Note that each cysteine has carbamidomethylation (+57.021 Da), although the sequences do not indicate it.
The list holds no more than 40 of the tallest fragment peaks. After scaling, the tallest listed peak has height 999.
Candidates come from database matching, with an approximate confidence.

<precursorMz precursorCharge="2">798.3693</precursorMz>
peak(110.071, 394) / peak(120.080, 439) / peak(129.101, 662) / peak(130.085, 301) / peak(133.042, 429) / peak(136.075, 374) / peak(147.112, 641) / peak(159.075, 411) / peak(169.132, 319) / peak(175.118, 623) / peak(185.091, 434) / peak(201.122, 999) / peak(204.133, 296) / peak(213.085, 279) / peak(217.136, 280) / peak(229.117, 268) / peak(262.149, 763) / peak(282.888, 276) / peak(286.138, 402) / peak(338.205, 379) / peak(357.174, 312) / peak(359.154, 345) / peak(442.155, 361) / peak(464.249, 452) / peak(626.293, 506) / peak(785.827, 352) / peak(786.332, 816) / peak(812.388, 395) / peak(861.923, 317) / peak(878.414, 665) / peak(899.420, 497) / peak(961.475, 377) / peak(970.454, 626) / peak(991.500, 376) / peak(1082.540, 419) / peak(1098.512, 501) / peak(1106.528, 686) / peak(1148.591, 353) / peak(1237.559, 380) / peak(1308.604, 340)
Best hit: TGEAMDLSEATLDSR
ID confidence: 0.90
Mods: none
Formula: C63H106N18O28S
Mass error: +6.0 ppm
Bond coverage: 8 of 14
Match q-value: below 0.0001
Protein match: Canopy FGF signaling regulator 2 (cnpy2, A0A671YKH9)
Protein positions: 116-130
Precursor neutral mass: 1594.724 Da
Stretches of unproven order: T1-G2, S8-D13
Assignments:
peak(110.071, 394) n/a / peak(120.080, 439) n/a / peak(129.101, 662) n/a / peak(130.085, 301) n/a / peak(133.042, 429) n/a / peak(136.075, 374) n/a / peak(147.112, 641) n/a / peak(159.075, 411) b2 / peak(169.132, 319) n/a / peak(175.118, 623) y1 / peak(185.091, 434) n/a / peak(201.122, 999) n/a / peak(204.133, 296) n/a / peak(213.085, 279) n/a / peak(217.136, 280) n/a / peak(229.117, 268) n/a / peak(262.149, 763) y2 / peak(282.888, 276) n/a / peak(286.138, 402) n/a / peak(338.205, 379) n/a / peak(357.174, 312) n/a / peak(359.154, 345) b4 / peak(442.155, 361) n/a / peak(464.249, 452) n/a / peak(626.293, 506) n/a / peak(785.827, 352) n/a / peak(786.332, 816) n/a / peak(812.388, 395) n/a / peak(861.923, 317) n/a / peak(878.414, 665) y8 / peak(899.420, 497) n/a / peak(961.475, 377) n/a / peak(970.454, 626) n/a / peak(991.500, 376) y9 / peak(1082.540, 419) n/a / peak(1098.512, 501) n/a / peak(1106.528, 686) y10 / peak(1148.591, 353) n/a / peak(1237.559, 380) y11 / peak(1308.604, 340) y12

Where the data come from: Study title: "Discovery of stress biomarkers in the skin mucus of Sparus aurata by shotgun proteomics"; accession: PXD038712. The sample was sourced from Sparus aurata. Sample details: material: skin mucus; treatment: hypoxia. The proteins underwent trypsin digestion. What were the spectra measured on? Q Exactive.